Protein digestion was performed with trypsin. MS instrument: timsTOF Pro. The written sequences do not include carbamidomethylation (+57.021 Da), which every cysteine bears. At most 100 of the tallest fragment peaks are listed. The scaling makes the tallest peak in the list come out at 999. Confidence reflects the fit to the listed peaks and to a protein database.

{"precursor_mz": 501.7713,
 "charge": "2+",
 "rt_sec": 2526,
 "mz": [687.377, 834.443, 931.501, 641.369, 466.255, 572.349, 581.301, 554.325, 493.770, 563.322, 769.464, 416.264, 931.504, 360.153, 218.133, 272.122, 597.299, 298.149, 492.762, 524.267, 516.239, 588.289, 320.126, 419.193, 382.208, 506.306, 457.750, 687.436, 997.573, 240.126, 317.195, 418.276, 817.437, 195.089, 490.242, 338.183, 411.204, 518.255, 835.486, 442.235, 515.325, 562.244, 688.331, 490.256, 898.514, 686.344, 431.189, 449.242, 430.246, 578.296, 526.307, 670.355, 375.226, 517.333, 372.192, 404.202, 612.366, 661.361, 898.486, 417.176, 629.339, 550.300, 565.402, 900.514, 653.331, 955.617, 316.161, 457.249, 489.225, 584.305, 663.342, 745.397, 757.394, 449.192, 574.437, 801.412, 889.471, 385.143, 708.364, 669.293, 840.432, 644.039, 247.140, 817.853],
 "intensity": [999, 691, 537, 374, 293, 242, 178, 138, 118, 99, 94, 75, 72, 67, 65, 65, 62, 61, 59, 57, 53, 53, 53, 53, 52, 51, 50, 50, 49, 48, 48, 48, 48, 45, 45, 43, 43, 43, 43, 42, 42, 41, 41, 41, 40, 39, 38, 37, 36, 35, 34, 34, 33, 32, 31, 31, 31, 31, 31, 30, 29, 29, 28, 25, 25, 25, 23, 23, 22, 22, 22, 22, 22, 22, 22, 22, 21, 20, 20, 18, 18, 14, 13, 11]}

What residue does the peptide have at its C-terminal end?
Arginine, written R.

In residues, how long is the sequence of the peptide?
10 residues.

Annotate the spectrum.
272.122 -> int(DGV) | 316.161 -> b3 | 317.195 -> y3 | 360.153 -> int(PFD) | 416.264 -> y4 | 417.176 -> int(PFDG) | 419.193 -> int(FDGV) | 431.189 -> b4 | 457.249 -> y9-H2O++ | 466.255 -> y9++ | 492.762 -> parent-H2O++ | 515.325 -> y5 | 572.349 -> y6 | 670.355 -> y7-NH3 | 686.344 -> b7 | 687.377 -> y7 | 757.394 -> b8 | 817.437 -> y8-NH3 | 834.443 -> y8 | 931.501 -> y9

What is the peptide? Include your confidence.
APFDGVVAAR
Probability: 99%
Also possible: none

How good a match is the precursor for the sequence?
The error is -1.4 ppm relative to the theoretical m/z of 501.7720.

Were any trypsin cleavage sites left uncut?
The peptide contains none.

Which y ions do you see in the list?
y3, y4, y5, y6, y7, y8 and y9.

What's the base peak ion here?
m/z 687.377, ion y7, the last 7 residues (DGVVAAR), charge 1+.